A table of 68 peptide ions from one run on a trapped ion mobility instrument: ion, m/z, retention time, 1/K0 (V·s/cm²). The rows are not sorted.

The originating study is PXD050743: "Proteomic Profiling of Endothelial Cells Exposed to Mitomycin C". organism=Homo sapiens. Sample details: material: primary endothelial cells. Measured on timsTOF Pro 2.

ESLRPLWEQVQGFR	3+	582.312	45.7	0.800
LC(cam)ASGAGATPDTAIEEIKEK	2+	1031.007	26.6	1.211
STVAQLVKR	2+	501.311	12.9	0.866
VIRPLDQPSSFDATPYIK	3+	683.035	37.9	0.896
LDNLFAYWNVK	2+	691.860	55.1	0.957
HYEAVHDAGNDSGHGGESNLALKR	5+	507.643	9.7	0.833
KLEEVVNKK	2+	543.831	6.9	0.901
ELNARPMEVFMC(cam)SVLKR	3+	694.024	51.8	0.936
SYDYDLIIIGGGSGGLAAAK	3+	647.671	52.2	0.953
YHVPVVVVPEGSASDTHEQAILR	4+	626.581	35.9	0.895
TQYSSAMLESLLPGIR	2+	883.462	57.5	1.207
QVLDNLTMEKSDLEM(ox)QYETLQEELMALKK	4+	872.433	59.6	1.051
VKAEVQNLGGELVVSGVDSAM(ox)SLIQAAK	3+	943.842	59.8	1.189
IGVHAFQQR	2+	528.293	13.1	0.879
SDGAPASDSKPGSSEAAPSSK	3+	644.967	6.7	0.825
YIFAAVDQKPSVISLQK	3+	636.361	40.9	0.924
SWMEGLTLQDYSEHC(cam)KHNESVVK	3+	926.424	33.0	1.090
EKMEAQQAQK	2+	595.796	5.4	0.865
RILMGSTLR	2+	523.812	17.0	0.886
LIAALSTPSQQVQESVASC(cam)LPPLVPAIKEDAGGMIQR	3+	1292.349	58.8	1.219
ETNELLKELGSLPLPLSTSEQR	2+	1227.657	60.0	1.321
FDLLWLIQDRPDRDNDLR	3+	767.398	58.1	0.922
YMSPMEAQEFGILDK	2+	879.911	46.9	1.099
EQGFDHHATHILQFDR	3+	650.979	22.5	0.870
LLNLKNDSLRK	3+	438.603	15.8	0.749
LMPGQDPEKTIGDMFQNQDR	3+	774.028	42.0	0.926
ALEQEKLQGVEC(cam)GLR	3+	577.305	22.5	0.859
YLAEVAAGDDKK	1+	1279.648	11.7	1.543
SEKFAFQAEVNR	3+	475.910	20.8	0.780
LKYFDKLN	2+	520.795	20.5	0.858
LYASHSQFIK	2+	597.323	14.8	0.941
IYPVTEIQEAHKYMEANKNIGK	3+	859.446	32.6	1.059
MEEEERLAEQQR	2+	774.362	9.9	1.005
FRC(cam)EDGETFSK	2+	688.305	10.3	0.973
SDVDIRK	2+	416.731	6.8	0.760
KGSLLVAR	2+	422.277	11.3	0.784
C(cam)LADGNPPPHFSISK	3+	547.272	23.5	0.865
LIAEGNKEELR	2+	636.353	11.3	1.002
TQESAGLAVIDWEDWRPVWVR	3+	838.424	60.7	0.955
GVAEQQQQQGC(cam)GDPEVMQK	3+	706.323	11.9	0.884
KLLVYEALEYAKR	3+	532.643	37.7	0.832
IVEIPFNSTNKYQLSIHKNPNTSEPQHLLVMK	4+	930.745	39.8	1.055
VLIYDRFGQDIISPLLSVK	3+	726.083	59.5	0.908
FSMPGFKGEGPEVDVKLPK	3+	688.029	42.1	0.939
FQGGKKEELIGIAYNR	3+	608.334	22.3	0.882
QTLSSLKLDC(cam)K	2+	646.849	18.6	0.971
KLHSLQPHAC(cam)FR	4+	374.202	10.7	0.731
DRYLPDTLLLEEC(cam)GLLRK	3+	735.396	51.1	0.965
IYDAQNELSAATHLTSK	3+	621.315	30.4	0.909
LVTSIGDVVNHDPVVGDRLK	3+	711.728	36.4	0.958
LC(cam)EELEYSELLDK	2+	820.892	41.1	1.043
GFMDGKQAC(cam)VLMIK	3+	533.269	38.1	0.812
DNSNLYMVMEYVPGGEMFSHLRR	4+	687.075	59.0	0.903
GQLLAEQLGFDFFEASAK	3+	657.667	61.1	0.873
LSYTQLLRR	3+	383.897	27.3	0.712
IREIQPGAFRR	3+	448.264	13.9	0.774
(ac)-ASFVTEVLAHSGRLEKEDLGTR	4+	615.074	55.7	0.854
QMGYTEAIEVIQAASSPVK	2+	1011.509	54.2	1.174
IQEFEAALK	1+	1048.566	39.1	1.206
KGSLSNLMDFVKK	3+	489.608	34.5	0.753
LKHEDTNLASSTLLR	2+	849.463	20.1	1.092
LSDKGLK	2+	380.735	6.9	0.783
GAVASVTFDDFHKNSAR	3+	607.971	21.4	0.869
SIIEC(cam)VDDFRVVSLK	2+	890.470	49.3	1.135
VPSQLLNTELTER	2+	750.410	33.2	1.020
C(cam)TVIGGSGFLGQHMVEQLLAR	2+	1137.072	57.1	1.400
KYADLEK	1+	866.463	10.3	1.084
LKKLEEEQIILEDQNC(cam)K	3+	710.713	22.4	0.886